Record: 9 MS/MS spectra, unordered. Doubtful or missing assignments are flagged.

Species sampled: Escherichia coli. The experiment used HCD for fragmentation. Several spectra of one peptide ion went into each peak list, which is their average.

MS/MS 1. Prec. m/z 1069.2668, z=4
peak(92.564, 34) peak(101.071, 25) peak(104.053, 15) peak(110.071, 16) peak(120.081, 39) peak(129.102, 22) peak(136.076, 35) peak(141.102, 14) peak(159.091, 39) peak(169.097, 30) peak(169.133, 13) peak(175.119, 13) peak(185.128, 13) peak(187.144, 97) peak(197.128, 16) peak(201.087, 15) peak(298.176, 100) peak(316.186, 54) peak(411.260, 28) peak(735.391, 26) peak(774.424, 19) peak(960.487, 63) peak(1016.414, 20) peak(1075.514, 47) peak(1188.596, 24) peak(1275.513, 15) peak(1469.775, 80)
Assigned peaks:
* 101.07 = immonium Q
* 104.05 = immonium M
* 110.07 = immonium H
* 136.08 = immonium Y
* 141.10 = int(PA-CO)
* 159.09 = immonium W
* 169.10 = int(PA)
* 175.12 = y1
* 185.13 = int(AL)
* 187.14 = a2
* 197.13 = b2-H2O
* 201.09 = int(AE)
* 298.18 = b3-H2O
* 316.19 = b3
* 411.26 = b4-H2O
* 735.39 = y13²⁺
* 774.42 = y6
* 960.49 = y8
* 1075.51 = y9
* 1188.60 = y10
* 1469.78 = y13
Candidate peptides:
- TLTIPC(+57.02)KSDPDLCMQLDAWDAETSIPALLN(+0.98)GEHSVLYR	low

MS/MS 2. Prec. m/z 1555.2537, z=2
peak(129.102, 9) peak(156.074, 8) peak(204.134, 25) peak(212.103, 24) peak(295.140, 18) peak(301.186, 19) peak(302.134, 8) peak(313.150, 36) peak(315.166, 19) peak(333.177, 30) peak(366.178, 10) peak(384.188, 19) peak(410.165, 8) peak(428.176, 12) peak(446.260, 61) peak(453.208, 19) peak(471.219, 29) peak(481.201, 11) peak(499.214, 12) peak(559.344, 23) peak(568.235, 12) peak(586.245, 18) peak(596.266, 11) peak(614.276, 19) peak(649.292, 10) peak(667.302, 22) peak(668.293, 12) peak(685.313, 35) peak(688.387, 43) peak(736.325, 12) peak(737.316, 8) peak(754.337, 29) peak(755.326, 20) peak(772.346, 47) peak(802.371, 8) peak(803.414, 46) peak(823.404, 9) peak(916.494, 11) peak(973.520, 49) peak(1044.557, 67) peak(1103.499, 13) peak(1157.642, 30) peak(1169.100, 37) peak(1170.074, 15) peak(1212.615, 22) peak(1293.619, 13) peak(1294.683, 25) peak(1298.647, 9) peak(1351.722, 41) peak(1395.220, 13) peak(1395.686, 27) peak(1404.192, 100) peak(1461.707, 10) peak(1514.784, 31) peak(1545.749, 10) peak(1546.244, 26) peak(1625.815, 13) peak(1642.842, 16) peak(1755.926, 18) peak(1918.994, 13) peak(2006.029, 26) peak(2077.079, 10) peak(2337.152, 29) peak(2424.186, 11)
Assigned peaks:
* 129.10 = y1-H2O
* 204.13 = y2
* 302.13 = b3
* 315.17 = y3-H2O
* 333.18 = y3
* 446.26 = y4
* 559.34 = y5
* 668.29 = b7-H2O
* 688.39 = y6
* 755.33 = b8-H2O
* 803.41 = y7
* 916.49 = y8
* 973.52 = y9
* 1044.56 = y10
* 1157.64 = y11
* 1169.10 = y21²⁺
* 1212.62 = y22²⁺
* 1298.65 = y24²⁺
* 1351.72 = y13
* 1395.69 = y26-H2O²⁺
* 1514.78 = y14
* 1546.24 = precursor-H2O²⁺
* 1625.82 = y15-NH3
* 1642.84 = y15
* 1755.93 = y16
* 1918.99 = y17
* 2006.03 = y18
* 2424.19 = y22
Candidate peptides:
- SVDPN(+0.98)TASPYASYLQYGHIAGIDEILEGK	high
Calculated mass: 3108.4928 Da; From protein: Periplasmic oligopeptide-binding protein OppA (oppA, P23843); Location: 126-154

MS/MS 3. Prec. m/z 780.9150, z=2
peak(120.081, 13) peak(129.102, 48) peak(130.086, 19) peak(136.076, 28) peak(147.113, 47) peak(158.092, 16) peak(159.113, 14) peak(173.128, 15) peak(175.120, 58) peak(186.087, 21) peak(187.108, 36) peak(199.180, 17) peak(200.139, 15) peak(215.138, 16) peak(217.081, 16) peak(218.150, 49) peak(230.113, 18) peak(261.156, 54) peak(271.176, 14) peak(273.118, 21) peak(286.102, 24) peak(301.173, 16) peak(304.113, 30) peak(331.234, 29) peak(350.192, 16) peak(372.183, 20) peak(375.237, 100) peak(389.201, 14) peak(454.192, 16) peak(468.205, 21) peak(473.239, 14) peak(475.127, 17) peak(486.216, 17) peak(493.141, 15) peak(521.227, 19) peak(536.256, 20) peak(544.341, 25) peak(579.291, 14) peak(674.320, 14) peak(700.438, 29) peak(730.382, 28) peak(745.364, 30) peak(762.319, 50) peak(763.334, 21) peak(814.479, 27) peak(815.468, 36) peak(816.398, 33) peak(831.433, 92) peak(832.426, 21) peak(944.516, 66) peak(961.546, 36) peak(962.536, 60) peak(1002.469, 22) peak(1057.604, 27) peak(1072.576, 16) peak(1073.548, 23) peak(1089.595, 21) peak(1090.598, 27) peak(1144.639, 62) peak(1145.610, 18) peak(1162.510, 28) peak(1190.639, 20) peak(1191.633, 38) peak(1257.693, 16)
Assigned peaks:
* 129.10 = y1-H2O
* 130.09 = y1-NH3
* 147.11 = y1
* 217.08 = b2
* 261.16 = y2
* 286.10 = b3-H2O
* 304.11 = b3
* 486.22 = b5-H2O
* 831.43 = b8
* 832.43 = b8 M+1
* 944.52 = y8
* 1057.60 = y9
* 1073.55 = b10
* 1144.64 = y10
* 1257.69 = y11
Candidate peptides:
- TN(+0.98)SLSLITQNNINK	high
Calculated mass: 1559.8155 Da; From protein: Flagellin (fliC, P04949); Location: 7-20

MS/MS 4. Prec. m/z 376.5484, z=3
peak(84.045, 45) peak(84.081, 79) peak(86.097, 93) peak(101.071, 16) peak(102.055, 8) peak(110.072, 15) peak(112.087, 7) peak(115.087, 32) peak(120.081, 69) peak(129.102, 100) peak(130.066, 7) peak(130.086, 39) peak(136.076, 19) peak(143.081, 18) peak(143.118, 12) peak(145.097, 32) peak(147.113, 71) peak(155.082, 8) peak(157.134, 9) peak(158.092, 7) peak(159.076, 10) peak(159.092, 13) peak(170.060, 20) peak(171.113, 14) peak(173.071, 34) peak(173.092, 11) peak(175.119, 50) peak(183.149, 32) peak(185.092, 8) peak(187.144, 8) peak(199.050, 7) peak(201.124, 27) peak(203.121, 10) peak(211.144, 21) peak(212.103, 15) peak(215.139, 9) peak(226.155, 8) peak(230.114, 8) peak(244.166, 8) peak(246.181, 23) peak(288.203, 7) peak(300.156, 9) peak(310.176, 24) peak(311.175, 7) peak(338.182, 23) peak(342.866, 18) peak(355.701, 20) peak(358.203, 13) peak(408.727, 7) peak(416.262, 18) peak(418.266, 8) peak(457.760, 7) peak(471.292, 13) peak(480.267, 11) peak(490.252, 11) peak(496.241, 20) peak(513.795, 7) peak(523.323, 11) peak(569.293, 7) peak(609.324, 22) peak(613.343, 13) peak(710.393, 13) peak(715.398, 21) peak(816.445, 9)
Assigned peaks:
* 84.05 = immonium E-H2O
* 84.08 = immonium K-NH3
* 86.10 = immonium L/I
* 102.06 = immonium E
* 129.10 = y1-H2O
* 130.09 = y1-NH3
* 147.11 = y1
* 171.11 = a2
* 246.18 = y2
* 342.87 = y9³⁺
* 358.20 = y6²⁺
* 408.73 = y7²⁺
* 490.25 = y4
* 513.80 = y9²⁺
* 569.29 = int(PKDEV)
* 715.40 = y6
* 816.45 = y7
Candidate peptides:
- TPLTPKDEVK	high
Calculated mass: 1126.6234 Da; From protein: Alpha-2-macroglobulin (yfhM, P76578); Location: 496-505

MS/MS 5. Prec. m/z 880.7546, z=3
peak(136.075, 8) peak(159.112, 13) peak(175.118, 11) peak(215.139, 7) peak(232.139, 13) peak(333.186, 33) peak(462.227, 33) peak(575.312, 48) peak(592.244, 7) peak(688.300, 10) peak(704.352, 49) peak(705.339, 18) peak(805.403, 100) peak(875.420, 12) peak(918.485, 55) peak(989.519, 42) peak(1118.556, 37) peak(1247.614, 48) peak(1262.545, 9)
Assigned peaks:
* 159.11 = a2
* 175.12 = y1
* 215.14 = int(LT)
* 232.14 = y2
* 333.19 = y3
* 462.23 = y4
* 575.31 = y5
* 592.24 = b6
* 688.30 = b7-NH3
* 704.35 = y6
* 805.40 = y7
* 875.42 = b9
* 918.49 = y8
* 989.52 = y9
* 1118.56 = y10
* 1247.61 = y11
* 1262.55 = b14-H2O
Candidate peptides:
- SVNSM(+15.99)GLGIM(+15.99)GGGSLEEALTELETGR	high
Calculated mass: 2639.2418 Da; From protein: NADH-quinone oxidoreductase subunit G (nuoG, P33602); Location: 535-560

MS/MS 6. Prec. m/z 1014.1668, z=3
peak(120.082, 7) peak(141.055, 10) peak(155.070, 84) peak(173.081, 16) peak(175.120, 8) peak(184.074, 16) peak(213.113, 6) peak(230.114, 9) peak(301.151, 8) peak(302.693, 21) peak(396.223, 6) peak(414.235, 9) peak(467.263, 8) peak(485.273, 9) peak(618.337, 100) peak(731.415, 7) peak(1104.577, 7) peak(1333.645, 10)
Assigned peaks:
* 120.08 = immonium F
* 175.12 = y1
* 230.11 = b3
* 301.15 = b4
* 396.22 = b5-H2O
* 414.24 = b5
* 467.26 = b6-H2O
* 485.27 = b6
* 618.34 = y5
* 731.42 = y6
* 1104.58 = y10
* 1333.65 = y12
Candidate peptides:
- TGAALALDGATFSSETTLNN(+0.98)GTNTIPFQAR	medium
- TGAALALDGATFSSETTLN(+0.98)NGTNTIPFQAR	very low
These differ only in where the modification sits.

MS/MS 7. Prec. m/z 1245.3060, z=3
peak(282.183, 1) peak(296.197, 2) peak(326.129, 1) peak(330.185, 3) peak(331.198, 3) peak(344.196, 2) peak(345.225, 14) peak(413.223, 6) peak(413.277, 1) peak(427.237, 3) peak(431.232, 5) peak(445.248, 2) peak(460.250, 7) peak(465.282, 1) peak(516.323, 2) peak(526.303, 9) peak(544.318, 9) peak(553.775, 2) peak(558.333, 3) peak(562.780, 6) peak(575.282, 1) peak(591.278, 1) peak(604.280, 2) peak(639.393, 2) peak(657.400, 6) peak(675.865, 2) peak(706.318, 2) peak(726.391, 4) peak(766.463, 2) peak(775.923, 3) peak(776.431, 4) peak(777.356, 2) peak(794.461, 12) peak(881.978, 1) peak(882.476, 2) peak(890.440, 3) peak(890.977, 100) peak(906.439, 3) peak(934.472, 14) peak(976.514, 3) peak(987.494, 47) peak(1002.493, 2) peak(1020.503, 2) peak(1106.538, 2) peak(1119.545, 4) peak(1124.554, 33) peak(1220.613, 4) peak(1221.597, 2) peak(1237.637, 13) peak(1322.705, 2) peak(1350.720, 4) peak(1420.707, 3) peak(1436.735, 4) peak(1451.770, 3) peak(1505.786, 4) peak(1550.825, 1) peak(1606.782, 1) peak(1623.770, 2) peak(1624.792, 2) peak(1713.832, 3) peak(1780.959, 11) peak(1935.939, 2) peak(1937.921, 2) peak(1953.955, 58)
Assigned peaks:
* 282.18 = int(PIA)
* 330.19 = int(MVV)
* 345.23 = y3
* 413.22 = int(PIAM)
* 413.28 = int(VVTL)
* 431.23 = int(MVVT)
* 460.25 = y4
* 465.28 = int(TLIH)
* 553.78 = y10-H2O²⁺
* 562.78 = y10²⁺
* 575.28 = y5
* 675.87 = y12²⁺
* 706.32 = y6
* 726.39 = y13²⁺
* 775.92 = y14²⁺
* 776.43 = y14²⁺ M+1
* 777.36 = y7
* 881.98 = y16-H2O²⁺
* 882.48 = y16-H2O²⁺ M+1
* 890.44 = y8
* 890.98 = y16²⁺
* 987.49 = y9
* 1106.54 = y10-H2O
* 1124.55 = y10
* 1220.61 = y11-NH3
* 1221.60 = y11-NH3 M+1
* 1237.64 = y11
* 1350.72 = y12
* 1451.77 = y13
* 1505.79 = b28-H2O²⁺
* 1550.83 = y14
* 1780.96 = y16
* 1953.96 = b18
Candidate peptides:
- TIELPEGVEMVMPGDNIKMVVTLIHPIAMDDGLR	fairly high
Calculated mass: 3732.8963 Da

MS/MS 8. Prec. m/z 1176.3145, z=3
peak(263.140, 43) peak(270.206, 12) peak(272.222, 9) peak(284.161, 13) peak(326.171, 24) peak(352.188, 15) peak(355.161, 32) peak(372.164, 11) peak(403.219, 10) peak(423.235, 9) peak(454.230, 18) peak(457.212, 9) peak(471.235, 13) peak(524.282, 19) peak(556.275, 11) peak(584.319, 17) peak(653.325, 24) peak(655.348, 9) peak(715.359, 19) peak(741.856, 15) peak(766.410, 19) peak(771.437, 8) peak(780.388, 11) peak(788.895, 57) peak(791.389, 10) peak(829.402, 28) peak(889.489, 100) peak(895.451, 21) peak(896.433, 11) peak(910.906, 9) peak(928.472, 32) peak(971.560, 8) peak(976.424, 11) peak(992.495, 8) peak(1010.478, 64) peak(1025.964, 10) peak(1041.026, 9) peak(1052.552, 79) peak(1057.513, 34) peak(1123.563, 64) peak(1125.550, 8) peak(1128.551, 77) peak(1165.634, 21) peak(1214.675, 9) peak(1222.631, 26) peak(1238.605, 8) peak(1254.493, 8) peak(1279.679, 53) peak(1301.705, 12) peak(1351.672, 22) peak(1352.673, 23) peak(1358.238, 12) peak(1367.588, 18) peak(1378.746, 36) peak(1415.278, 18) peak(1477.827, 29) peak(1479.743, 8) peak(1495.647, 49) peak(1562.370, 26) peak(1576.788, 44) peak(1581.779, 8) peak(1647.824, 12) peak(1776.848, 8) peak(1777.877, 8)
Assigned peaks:
* 284.16 = b3-H2O
* 403.22 = b4
* 771.44 = y7
* 971.56 = y9
* 1214.68 = y12
* 1301.71 = y13
* 1378.75 = b26²⁺
* 1415.28 = y26²⁺
Candidate peptides:
- STLTPVVISN(+0.98)MDEIKELIKLSGSVTVGETPVIR	low

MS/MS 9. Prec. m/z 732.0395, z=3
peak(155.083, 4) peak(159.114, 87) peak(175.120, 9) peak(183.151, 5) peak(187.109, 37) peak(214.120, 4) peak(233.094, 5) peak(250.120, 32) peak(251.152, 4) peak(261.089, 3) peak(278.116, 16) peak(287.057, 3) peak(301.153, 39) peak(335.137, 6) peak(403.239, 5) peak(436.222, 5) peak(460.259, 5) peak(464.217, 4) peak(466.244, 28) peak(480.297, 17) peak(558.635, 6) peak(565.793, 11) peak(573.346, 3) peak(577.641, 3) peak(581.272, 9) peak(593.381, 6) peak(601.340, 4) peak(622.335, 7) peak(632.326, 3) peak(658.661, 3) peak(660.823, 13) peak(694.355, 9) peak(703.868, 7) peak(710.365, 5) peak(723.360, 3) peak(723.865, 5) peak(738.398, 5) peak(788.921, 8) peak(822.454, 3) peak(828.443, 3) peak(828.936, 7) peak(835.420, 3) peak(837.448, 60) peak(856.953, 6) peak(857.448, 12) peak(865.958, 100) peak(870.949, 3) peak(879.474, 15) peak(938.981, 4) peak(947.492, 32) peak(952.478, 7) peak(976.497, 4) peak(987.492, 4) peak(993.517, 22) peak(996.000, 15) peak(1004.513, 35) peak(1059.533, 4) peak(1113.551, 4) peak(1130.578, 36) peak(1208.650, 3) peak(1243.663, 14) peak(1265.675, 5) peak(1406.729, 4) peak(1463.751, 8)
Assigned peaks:
* 155.08 = int(GP)
* 159.11 = a2
* 175.12 = y1
* 187.11 = b2
* 214.12 = int(VN)
* 250.12 = int(NY-CO)
* 251.15 = int(IH)
* 278.12 = int(NY)
* 301.15 = b3
* 335.14 = int(NYG)
* 436.22 = a4
* 464.22 = b4
* 466.24 = y3
* 565.79 = y9²⁺
* 581.27 = y4
* 622.34 = y10²⁺
* 694.36 = y5
* 703.87 = y11²⁺
* 723.87 = y12-NH3²⁺
* 788.92 = y13²⁺
* 822.45 = y6
* 828.44 = y14-H2O²⁺
* 828.94 = y14-NH3²⁺
* 837.45 = y14²⁺
* 856.95 = y15-H2O²⁺
* 857.45 = y15-NH3²⁺
* 865.96 = y15²⁺
* 879.47 = y7
* 938.98 = y16-NH3²⁺
* 947.49 = y16²⁺
* 976.50 = y8-NH3
* 993.52 = y8
* 996.00 = y17-NH3²⁺
* 1004.51 = y17²⁺
* 1113.55 = y9-NH3
* 1130.58 = y9
* 1243.66 = y10
* 1406.73 = y11
* 1463.75 = y12
Candidate peptides:
- SVNYGPLGYIHNGKIDYQR	high
Calculated mass: 2193.0967 Da; From protein: L-asparaginase 2 (ansB, P00805); Location: 195-213